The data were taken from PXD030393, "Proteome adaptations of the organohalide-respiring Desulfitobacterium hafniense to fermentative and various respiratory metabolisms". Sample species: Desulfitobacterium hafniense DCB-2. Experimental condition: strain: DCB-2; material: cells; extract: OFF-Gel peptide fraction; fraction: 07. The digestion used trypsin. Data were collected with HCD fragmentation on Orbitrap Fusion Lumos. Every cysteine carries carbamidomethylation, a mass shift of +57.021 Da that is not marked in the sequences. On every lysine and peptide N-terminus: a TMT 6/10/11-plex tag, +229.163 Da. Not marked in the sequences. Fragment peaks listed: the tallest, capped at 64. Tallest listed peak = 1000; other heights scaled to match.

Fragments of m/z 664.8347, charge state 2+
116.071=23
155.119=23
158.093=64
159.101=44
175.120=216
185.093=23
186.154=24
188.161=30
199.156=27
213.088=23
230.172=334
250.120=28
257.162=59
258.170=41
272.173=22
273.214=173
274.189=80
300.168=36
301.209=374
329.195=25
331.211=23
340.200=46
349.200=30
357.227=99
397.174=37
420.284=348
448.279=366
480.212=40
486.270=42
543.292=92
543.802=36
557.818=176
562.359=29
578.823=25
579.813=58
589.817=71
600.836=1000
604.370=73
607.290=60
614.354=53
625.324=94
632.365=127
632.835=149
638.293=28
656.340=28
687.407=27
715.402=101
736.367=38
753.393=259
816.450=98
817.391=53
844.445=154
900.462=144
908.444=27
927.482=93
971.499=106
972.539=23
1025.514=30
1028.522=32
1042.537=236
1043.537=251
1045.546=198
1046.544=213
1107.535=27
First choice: AFPSM[+15.9949]EM[+15.9949]VR
Estimated probability: 0.99
Runners-up: none
Modified residues: oxidation on M5 and oxidation on M7
Elemental formula: C54[13C]4H94N13[15N]O17S2
Calculated monoisotopic mass: 1327.6467 Da
Explained intensity: 42%
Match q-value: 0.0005
Measured neutral mass: 1327.655 Da
Annotation:
116.071=23 (unknown)
155.119=23 (unknown)
158.093=64 (y1-NH3)
159.101=44 (unknown)
175.120=216 (y1)
185.093=23 (unknown)
186.154=24 (unknown)
188.161=30 (unknown)
199.156=27 (unknown)
213.088=23 (unknown)
230.172=334 (intact tag)
250.120=28 (unknown)
257.162=59 (y2-NH3)
258.170=41 (unknown)
272.173=22 (unknown)
273.214=173 (a1)
274.189=80 (y2)
300.168=36 (unknown)
301.209=374 (b1)
329.195=25 (unknown)
331.211=23 (unknown)
340.200=46 (unknown)
349.200=30 (unknown)
357.227=99 (y3-CH4SO)
397.174=37 (unknown)
420.284=348 (a2)
448.279=366 (b2)
480.212=40 (unknown)
486.270=42 (y4-CH4SO)
543.292=92 (unknown)
543.802=36 (unknown)
557.818=176 (unknown)
562.359=29 (unknown)
578.823=25 (unknown)
579.813=58 (unknown)
589.817=71 (unknown)
600.836=1000 (unknown)
604.370=73 (a4)
607.290=60 (unknown)
614.354=53 (b4-H2O)
625.324=94 (unknown)
632.365=127 (b4)
632.835=149 (precursor-CH4SO++)
638.293=28 (unknown)
656.340=28 (unknown)
687.407=27 (unknown)
715.402=101 (b5-CH4SO)
736.367=38 (unknown)
753.393=259 (unknown)
816.450=98 (unknown)
817.391=53 (y7-CH4SO)
844.445=154 (b6-CH4SO)
900.462=144 (unknown)
908.444=27 (b6)
927.482=93 (unknown)
971.499=106 (unknown)
972.539=23 (unknown)
1025.514=30 (unknown)
1028.522=32 (unknown)
1042.537=236 (unknown)
1043.537=251 (unknown)
1045.546=198 (unknown)
1046.544=213 (unknown)
1107.535=27 (unknown)